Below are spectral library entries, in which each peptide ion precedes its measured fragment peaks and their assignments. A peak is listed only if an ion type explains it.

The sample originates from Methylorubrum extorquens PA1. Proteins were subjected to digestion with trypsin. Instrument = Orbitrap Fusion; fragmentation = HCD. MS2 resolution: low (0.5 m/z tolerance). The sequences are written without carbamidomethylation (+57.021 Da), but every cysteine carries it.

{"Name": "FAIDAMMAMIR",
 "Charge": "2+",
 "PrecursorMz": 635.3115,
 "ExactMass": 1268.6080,
 "mz_array": [175.15,191.02,219.05,419.19,490.37,491.36,621.37,626.21,752.45,753.49,823.63,938.51,1051.54,1052.61],
 "intensity_array": [37,83,100,13,33,12,38,10,50,30,51,70,35,18],
 "annotation": ["y_1","a_2","b_2","y_3 or a_4","y_4","y_4 M+1","y_5","p-18(2+)","y_6","y_6 M+1","y_7","y_8","y_9","y_9 M+1"]}
Probability correct: 0.99

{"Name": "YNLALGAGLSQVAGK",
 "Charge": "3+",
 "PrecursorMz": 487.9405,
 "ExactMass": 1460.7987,
 "mz_array": [136.06,147.17,186.17,204.14,275.17,278.15,374.13,391.15,485.28,502.32,589.32,590.34,615.30,632.40,658.51,702.47,759.47],
 "intensity_array": [21,15,17,20,39,26,28,10,12,15,100,19,13,15,12,14,19],
 "annotation": ["Imm-Y","y_1","y_2-18","y_2","y_3","b_2","y_4 or b_3-17","b_3","y_5-17","y_5","y_6","y_6 M+1","b_6-17","b_6","b_14(2+)","y_7","y_8"]}
Probability correct: 0.99